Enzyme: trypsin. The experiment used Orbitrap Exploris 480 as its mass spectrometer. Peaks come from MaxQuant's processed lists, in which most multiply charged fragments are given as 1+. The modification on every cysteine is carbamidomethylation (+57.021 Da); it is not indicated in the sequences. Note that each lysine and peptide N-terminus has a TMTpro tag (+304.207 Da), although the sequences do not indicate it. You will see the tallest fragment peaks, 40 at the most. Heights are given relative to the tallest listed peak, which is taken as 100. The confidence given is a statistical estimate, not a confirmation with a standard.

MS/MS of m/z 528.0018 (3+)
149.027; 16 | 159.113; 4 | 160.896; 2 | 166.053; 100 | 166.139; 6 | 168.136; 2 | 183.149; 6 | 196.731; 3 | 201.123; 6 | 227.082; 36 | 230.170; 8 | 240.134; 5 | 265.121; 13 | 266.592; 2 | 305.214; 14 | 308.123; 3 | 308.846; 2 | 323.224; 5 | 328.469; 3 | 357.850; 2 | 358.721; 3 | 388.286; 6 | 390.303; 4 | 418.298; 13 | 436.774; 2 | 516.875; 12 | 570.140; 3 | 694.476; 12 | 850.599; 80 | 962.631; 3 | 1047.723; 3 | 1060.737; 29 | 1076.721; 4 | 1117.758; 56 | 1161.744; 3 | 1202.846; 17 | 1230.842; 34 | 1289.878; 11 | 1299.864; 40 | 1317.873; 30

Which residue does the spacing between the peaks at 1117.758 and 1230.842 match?
The gap amounts to 113.084; the matching residue is leucine or isoleucine (L/I) at residue mass 113.084.

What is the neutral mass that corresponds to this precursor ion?
1580.984 Da, from (m/z − 1.00728) × 3.

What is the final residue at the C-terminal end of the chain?
M, methionine.

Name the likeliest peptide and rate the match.
IKPIGLSVM[Oxidation] [99%]

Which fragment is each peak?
{"166.053": "y1+", "850.599": "b2+", "1117.758": "b5+", "1299.864": "b7-H2O+", "1230.842": "b6+", "1317.873": "b7+", "1060.737": "b4+", "1202.846": "a6+", "305.214": "intact tag", "265.121": "y2+", "418.298": "b1+", "1289.878": "a7+", "201.123": "y2-CH4SO+", "390.303": "a1+"}

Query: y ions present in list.
y1 and y2.

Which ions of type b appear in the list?
b1, b2, b4, b5, b6 and b7.